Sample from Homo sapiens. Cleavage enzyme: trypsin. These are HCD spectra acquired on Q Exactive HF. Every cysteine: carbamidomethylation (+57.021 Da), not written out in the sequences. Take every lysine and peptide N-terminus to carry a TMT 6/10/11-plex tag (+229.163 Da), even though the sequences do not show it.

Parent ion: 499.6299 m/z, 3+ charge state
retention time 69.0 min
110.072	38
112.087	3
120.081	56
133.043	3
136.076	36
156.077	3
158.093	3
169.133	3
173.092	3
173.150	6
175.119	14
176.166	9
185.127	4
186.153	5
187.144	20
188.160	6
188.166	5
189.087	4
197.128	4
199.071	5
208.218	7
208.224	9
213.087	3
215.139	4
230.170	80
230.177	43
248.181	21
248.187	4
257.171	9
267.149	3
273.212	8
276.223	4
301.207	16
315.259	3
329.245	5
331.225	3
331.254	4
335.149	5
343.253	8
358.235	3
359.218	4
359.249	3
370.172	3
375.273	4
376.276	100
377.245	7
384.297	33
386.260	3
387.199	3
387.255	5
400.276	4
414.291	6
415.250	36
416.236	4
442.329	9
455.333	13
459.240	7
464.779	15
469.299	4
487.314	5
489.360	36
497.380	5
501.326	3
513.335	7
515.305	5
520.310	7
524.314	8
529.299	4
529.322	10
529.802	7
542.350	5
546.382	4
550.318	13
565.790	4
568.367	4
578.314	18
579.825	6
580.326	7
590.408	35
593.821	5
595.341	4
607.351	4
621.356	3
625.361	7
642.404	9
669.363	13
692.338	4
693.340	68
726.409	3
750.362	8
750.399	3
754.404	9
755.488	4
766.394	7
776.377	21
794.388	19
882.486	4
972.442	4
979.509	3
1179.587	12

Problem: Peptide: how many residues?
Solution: Length: 9 residues.

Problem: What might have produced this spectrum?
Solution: ANYDTLTLK
Chance of being right: 99%
Close rivals: none in contention

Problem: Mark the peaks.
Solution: 136.076: Imm-Y, 230.170: cleaved tag, 273.212: a1, 301.207: b1, 359.249: y1-NH3, 376.276: y1, 387.255: a2, 415.250: b2, 489.360: y2, 550.318: a3, 578.314: b3, 590.408: y3, 693.340: b4, 766.394: a5, 776.377: b5-H2O, 794.388: b5